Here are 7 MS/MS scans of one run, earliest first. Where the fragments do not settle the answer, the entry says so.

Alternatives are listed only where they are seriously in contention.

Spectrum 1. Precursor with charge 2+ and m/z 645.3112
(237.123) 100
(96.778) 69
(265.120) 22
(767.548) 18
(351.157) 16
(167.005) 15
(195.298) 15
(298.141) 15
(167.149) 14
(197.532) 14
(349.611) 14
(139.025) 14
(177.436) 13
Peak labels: 237.12 -> a2, 265.12 -> b2, 351.16 -> y6-NH3++
Top candidate: TYVAHSYYGTK 60%

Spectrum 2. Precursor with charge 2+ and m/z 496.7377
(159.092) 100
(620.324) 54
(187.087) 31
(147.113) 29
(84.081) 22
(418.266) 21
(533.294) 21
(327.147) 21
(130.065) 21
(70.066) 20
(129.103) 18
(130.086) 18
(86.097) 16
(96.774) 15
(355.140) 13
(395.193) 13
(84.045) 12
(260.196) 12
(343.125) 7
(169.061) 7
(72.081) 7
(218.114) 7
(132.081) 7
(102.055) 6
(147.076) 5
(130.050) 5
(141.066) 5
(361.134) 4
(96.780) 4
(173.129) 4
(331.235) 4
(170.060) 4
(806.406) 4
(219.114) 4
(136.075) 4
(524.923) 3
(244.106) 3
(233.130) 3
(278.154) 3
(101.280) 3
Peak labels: 84.05 -> E-H2O immonium, 84.08 -> K-NH3 immonium, 86.10 -> L/I immonium, 102.06 -> a1, 129.10 -> y1-H2O, 130.09 -> y1-NH3, 147.11 -> y1, 159.09 -> W immonium, 169.06 -> b2-H2O, 244.11 -> internal GW, 260.20 -> y2, 331.24 -> y3, 355.14 -> b3-H2O, 361.13 -> internal SDSA, 395.19 -> y7-NH3++, 418.27 -> y4, 533.29 -> y5, 620.32 -> y6, 806.41 -> y7
Top candidate: EGWSDSAIK 99%

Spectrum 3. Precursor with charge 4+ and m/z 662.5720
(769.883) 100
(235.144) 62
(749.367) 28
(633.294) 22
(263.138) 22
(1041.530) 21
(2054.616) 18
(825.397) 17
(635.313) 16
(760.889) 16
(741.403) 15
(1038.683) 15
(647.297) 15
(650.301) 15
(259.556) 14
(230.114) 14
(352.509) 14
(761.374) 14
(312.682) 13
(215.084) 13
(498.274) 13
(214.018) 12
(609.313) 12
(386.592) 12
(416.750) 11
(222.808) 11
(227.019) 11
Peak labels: 230.11 -> internal TQ, 235.14 -> a2, 263.14 -> b2, 498.27 -> y4, 650.30 -> b5, 741.40 -> y7, 749.37 -> b6, 760.89 -> y14-H2O++, 761.37 -> y14-NH3++, 769.88 -> y14++, 825.40 -> y15-NH3++, 1041.53 -> y9
Top candidate: VYIC(+57.02)NVMTQPGETLHYTAADHVK 90%

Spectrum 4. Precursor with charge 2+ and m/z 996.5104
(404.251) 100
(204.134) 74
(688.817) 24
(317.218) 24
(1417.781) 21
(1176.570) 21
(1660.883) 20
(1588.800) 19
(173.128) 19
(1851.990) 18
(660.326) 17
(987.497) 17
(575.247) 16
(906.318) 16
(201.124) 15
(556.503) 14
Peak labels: 173.13 -> a2, 201.12 -> b2, 204.13 -> y2, 317.22 -> y3, 404.25 -> y4, 575.25 -> b5, 688.82 -> b12++, 987.50 -> precursor-H2O++, 1176.57 -> y11, 1417.78 -> y13, 1588.80 -> b14, 1660.88 -> y15
Top candidate: TVMNELKDC(+57.02)GLDVISIGK 90%

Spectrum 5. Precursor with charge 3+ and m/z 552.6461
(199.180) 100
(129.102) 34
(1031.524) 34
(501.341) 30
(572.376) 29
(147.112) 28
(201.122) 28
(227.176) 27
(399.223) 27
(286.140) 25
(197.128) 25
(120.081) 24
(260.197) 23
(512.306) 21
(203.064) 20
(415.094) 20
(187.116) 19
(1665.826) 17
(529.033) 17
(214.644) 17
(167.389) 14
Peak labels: 129.10 -> y1-H2O, 147.11 -> y1, 199.18 -> a2, 201.12 -> internal IS, 203.06 -> internal SD, 227.18 -> b2, 260.20 -> y2, 286.14 -> internal GID, 399.22 -> internal IGID, 501.34 -> y5, 512.31 -> b5, 572.38 -> y6, 1031.52 -> y10
Top candidate: IIGIDISDEQAVAALK 90%

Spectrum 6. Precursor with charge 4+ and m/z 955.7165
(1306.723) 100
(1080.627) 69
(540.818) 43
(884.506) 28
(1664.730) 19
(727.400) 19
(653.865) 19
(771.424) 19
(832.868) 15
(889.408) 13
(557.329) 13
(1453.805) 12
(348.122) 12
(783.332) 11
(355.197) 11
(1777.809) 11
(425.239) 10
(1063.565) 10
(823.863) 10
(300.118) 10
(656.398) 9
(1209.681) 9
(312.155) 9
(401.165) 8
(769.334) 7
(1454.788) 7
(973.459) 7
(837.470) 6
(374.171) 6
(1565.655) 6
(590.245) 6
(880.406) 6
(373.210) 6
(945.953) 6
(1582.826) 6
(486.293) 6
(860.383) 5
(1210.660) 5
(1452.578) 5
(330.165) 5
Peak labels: 300.12 -> b3-H2O, 312.16 -> internal DTL-H2O, 330.17 -> internal DTL, 348.12 -> internal ESM, 355.20 -> y3-H2O, 373.21 -> y3, 374.17 -> internal EFP, 401.17 -> b4-H2O, 425.24 -> internal PVID, 486.29 -> y4, 540.82 -> y10++, 557.33 -> y5, 653.87 -> y12++, 656.40 -> y6, 727.40 -> y13++, 771.42 -> y7, 783.33 -> b14++, 823.86 -> b15-H2O++, 832.87 -> b15++, 880.41 -> b16-H2O++, 884.51 -> y8, 889.41 -> b16++, 945.95 -> b17++, 1080.63 -> y10, 1209.68 -> y11, 1306.72 -> y12, 1452.58 -> b13, 1453.81 -> y13, 1565.66 -> b14, 1582.83 -> y14, 1664.73 -> b15, 1777.81 -> b16
Top candidate: DTTTGDTLC(+57.02)DEKDLVILESMEFPEPVIDVAIEPK 90%

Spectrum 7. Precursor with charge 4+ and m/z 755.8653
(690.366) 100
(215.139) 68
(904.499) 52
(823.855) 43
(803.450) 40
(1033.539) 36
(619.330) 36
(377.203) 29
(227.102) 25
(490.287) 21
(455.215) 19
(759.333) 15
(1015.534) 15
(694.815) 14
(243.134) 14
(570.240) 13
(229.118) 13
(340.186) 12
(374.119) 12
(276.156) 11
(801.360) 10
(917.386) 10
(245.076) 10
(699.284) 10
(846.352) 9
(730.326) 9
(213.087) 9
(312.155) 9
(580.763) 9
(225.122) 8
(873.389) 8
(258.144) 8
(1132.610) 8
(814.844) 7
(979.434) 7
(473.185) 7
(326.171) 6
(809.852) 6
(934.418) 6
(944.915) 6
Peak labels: 215.14 -> a2, 225.12 -> b2-H2O, 227.10 -> internal PE, 229.12 -> internal LD, 243.13 -> b2, 245.08 -> internal DE, 258.14 -> y2-H2O, 276.16 -> y2, 340.19 -> b3, 374.12 -> internal DEE, 377.20 -> y3, 455.22 -> internal PELD, 473.19 -> internal ELDD, 490.29 -> y4, 570.24 -> internal PELDD, 619.33 -> y5, 690.37 -> y6, 699.28 -> internal PELDDE, 803.45 -> y7, 904.50 -> y8, 944.92 -> b16++, 1015.53 -> y9-H2O, 1033.54 -> y9, 1132.61 -> y10
Top candidate: ELPELDDEFAKDIDEEVETLAELTEK 90%

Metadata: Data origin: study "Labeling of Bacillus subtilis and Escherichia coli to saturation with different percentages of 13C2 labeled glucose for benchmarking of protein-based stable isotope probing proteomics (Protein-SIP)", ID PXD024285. The study's record names Escherichia coli and Bacillus subtilis subsp. subtilis 6051-HGW. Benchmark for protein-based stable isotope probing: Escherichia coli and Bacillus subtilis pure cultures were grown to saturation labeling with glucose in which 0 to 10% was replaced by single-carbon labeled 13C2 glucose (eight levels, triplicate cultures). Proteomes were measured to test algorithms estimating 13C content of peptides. The proteins were cleaved with trypsin. MS2 spectra: HCD, acquired on Q Exactive Plus.